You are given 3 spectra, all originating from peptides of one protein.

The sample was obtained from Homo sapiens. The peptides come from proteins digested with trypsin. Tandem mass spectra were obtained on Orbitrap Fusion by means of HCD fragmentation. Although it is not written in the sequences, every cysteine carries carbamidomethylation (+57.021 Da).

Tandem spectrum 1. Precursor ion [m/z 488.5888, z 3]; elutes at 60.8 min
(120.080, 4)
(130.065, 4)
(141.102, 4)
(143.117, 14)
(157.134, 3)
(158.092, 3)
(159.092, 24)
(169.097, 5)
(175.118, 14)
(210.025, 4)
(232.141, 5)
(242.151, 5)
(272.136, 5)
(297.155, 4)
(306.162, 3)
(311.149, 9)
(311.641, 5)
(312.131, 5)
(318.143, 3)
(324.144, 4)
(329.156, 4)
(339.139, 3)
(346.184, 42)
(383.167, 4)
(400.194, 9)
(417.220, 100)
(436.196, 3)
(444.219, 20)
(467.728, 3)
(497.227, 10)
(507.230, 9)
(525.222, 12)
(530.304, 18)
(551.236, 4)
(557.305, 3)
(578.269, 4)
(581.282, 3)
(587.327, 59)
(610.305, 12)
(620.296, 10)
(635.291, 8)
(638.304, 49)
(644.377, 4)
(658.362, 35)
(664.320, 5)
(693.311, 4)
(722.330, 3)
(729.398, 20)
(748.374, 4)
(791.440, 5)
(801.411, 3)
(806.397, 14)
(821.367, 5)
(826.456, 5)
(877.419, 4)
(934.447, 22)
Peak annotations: y1 (175.118) | y3 (346.184) | y4 (417.220) | y5 (530.304) | y6 (587.327) | y7 (658.362) | y8 (729.398) | y9 (826.456) | b4 (339.139) | b5 (525.222) | b6 (638.304) | b8 (806.397) | b9 (877.419) | b10 (934.447) | b10^2 (467.728) | y1-NH3 (158.092) | y2-NH3 (272.136) | y3-NH3 (329.156) | y4-NH3 (400.194) | b6-H2O (620.296) | a4 (311.149) | a5 (497.227) | a6 (610.305) | PA-CO internal (141.102) | PA internal (169.097) | AGL internal (242.151) | PAAG internal (297.155) | HW internal (324.144) | imm W (159.092)
Hits: {"GSGHWLPAAGLAGNR": "near certain"}

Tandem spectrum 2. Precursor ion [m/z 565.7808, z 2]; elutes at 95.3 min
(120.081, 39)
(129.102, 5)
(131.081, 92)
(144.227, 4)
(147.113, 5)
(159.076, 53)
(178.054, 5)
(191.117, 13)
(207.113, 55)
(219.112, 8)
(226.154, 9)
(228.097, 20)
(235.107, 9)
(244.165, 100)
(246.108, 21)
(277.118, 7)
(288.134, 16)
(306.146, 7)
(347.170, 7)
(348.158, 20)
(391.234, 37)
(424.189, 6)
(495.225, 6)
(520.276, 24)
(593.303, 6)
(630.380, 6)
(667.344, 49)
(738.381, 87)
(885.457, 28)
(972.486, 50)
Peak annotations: y1 (147.113) | y2 (244.165) | y3 (391.234) | y4 (520.276) | y5 (667.344) | y6 (738.381) | y7 (885.457) | y8 (972.486) | b2 (159.076) | b3 (246.108) | y1-H2O (129.102) | y2-H2O (226.154) | b3-H2O (228.097) | a2 (131.081) | FA-CO internal (191.117) | SF-CO internal (207.113) | FA internal (219.112) | SF internal (235.107) | FE internal (277.118) | ASF-H2O internal (288.134) | ASF internal (306.146) | AFE internal (348.158) | FEF internal (424.189) | FAFE internal (495.225) | imm F (120.081)
Hits: {"SASFAFEFPK": "near certain"}

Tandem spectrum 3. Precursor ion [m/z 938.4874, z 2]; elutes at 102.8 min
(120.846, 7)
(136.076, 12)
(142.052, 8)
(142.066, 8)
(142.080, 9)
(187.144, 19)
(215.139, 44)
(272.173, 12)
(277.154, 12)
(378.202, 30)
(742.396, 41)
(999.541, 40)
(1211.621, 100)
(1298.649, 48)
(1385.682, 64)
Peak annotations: y2 (272.173) | y6 (742.396) | y9 (999.541) | y11 (1211.621) | y12 (1298.649) | y13 (1385.682) | b2 (215.139) | b3 (378.202) | a2 (187.144) | IY internal (277.154) | imm Y (136.076)
Hits: {"TIYLSSPDSAVGVQWPR": "near certain"}

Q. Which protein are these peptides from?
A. Inactive tyrosine-protein kinase PRAG1 (PRAG1, Q86YV5).

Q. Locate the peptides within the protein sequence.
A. TIYLSSPDSAVGVQWPR (487-503), SASFAFEFPK (694-703), GSGHWLPAAGLAGNR (888-902).

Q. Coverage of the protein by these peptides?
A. They cover 3% of the protein, 42 of its 1406 residues.